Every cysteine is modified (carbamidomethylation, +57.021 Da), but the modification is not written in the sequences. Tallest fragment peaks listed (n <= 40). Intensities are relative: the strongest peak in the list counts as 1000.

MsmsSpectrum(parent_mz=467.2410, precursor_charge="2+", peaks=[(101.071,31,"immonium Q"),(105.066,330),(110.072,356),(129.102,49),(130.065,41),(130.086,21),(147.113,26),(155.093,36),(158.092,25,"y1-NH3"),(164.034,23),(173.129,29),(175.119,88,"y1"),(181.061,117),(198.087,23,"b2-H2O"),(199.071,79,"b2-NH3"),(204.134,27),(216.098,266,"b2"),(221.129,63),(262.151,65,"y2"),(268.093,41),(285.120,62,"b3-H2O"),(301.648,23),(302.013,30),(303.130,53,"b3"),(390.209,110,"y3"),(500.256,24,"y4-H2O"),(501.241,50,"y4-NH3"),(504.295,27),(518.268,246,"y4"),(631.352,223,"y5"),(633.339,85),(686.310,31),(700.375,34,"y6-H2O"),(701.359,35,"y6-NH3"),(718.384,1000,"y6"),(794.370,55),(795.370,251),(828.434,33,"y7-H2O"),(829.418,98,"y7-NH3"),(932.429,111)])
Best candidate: SQSLQQSR
Chance of being right: 0.99
Elemental formula: C36H64N14O15 | Calculated mass: 932.4676 Da | Mass error: -0.1 ppm | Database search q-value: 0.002 | Protein match: Uncharacterized protein (XELAEV_18032707mg, A0A974HDB1) | Location: 236-243 | Order not shown by the fragments: S1-Q2

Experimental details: Sample species: Xenopus laevis. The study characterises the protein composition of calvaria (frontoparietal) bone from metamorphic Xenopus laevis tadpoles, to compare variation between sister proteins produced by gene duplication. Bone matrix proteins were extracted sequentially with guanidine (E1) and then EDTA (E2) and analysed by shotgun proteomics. Peptides were generated by digestion with trypsin. Instrument for these spectra: Q Exactive HF-X. Multiply charged fragments may be listed at their singly charged m/z, since the data were charge-deconvoluted.